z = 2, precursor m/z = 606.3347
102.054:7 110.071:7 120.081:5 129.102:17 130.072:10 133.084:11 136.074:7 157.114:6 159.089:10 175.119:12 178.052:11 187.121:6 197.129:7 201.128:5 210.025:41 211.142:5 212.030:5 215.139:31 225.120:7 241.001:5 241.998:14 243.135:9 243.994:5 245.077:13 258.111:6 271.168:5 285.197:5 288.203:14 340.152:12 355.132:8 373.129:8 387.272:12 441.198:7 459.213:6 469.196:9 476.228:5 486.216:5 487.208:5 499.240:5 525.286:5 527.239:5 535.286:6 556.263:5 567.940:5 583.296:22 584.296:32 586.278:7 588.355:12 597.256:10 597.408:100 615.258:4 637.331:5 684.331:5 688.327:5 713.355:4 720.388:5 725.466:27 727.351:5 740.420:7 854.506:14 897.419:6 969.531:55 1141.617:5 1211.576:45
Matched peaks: 175.12 y1+, 288.20 y2+, 387.27 y3+, 597.41 y5+, 725.47 y6+, 854.51 y7+, 969.53 y8+, 243.14 b2+, 487.21 b4+, 615.26 b5+, 225.12 b2-H2O+, 340.15 b3-H2O+, 469.20 b4-H2O+, 597.26 b5-H2O+, 102.05 a1+, 215.14 a2+, 211.14 internal-PL, 245.08 internal-DE, 258.11 internal-EQ, 486.22 internal-IDEQ
Peptide: EIDEQPLVIR
Certainty: 99%
Modifications: none; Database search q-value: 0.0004; Protein match: Glutamine--fructose-6-phosphate aminotransferase [isomerizing] (glmS, Q6HPL2); Protein positions: 255-264; Precursor neutral mass: 1210.655 Da; Order not shown by the fragments: E1-I2, P6-L7

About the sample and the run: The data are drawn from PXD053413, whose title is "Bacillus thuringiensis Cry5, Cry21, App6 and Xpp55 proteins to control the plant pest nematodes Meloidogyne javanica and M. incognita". Derived from Bacillus thuringiensis. Protease used: trypsin. Spectrometer: TripleTOF 6600.